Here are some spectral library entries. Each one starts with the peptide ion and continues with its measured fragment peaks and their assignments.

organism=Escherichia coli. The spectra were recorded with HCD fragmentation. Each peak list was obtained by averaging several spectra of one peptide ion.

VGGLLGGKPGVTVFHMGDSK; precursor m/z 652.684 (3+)
136.076 438
143.118 230
147.113 372 y1
157.097 340 b2
157.133 135
159.092 143
173.128 329
175.119 336
183.149 188
185.128 153
186.124 438 a3
187.108 130
187.144 164
197.128 165
199.180 208
200.139 224
214.118 865 b3
234.145 740 y2
243.145 301 int(GGK)
251.150 188
294.181 280
299.207 796 a4
313.223 134
327.203 355 b4
356.229 189 int(LGGK)
406.194 195 y4
412.292 172
537.232 263 y5
637.813 313 y12++
674.290 302 y6
758.882 611 y15++
815.424 497 y16++
821.360 332 y7
861.952 132 b18++
900.477 141 y18++
920.434 141 y8
928.988 362 y19++
1021.477 260 y9
1041.480 193
1274.620 999 y12
Match confidence: very strong, 99%

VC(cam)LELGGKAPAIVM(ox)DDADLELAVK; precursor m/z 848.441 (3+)
175.119 199
185.165 96
215.139 122
242.149 92
243.080 106
258.109 84
260.106 378 b2
282.180 136 int(PAI)
317.219 86 y3
373.191 122 b3
403.165 88 int(C(cam)LE)
502.236 110 b4
584.306 105
615.315 85 b5
648.301 126
728.361 234
785.375 97
787.453 104 y7
792.361 96
808.406 93 y15++
840.416 92 b8-NH3
840.918 108
842.400 290
858.446 999
906.398 510
928.488 102 b9
955.484 93 y9-H2O
973.520 117 y9
1019.478 133
1021.534 84 y20++
1088.552 205 y10
1090.519 116
1096.585 125 b11
1171.580 108 y11-CH4SO
1209.661 112 b12
1229.619 169
1235.590 164 y11
1334.640 83 y12
1342.701 205
1615.820 86 y15
Match confidence: very strong, 99%

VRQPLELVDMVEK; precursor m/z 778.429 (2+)
110.072 169
120.081 256
129.103 526 y1-H2O
130.087 333 y1-NH3
136.076 351
147.077 131
147.113 567 y1
175.120 138
183.150 239 int(PL-CO)
201.124 132
211.144 237 int(PL)
215.139 137
217.136 129
226.119 403 int(QP)
229.155 289
230.114 598
239.150 151 b2-NH3
240.135 150
244.130 536
256.177 129 b2
258.145 522 y2-H2O
263.140 134
276.156 462 y2
326.209 970
340.162 524
375.223 190 y3
418.754 153 b7++
425.251 388
453.247 639
506.266 313 y4
525.802 399 b9++
621.292 155 y5
723.417 256 b6
836.502 207 b7
935.567 186 b8
1050.595 999 b9
1181.637 484 b10
1252.713 238 a11
1280.706 359 b11
1409.752 286 b12
Match confidence: very strong, 99%

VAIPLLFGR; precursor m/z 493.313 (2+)
110.072 40
112.088 25 imm(R-NH3)
115.087 15
120.081 82 imm(F)
129.103 26
130.087 18
136.076 53
143.118 186 a2
147.114 21
157.134 15
158.093 46 y1-NH3
159.093 20
171.113 359 b2
175.119 142 y1
183.150 272
185.166 19
199.182 17 int(LL-CO)
215.115 43 y2-NH3
227.176 19 int(LL)
232.141 42 y2
233.165 30 int(LF-CO)
239.176 25
261.160 20 int(LF)
272.173 29
284.198 16 b3
351.719 106 y6++
362.182 81 y3-NH3
379.209 133 y3
443.302 25
457.257 12
471.298 23 int(PLLF)
475.268 37 y4-NH3
545.345 13
605.378 280 y5
642.401 15
684.423 20
685.404 63 y6-NH3
702.430 999 y6
815.513 62 y7
886.551 55 y8
Match confidence: very strong, 99%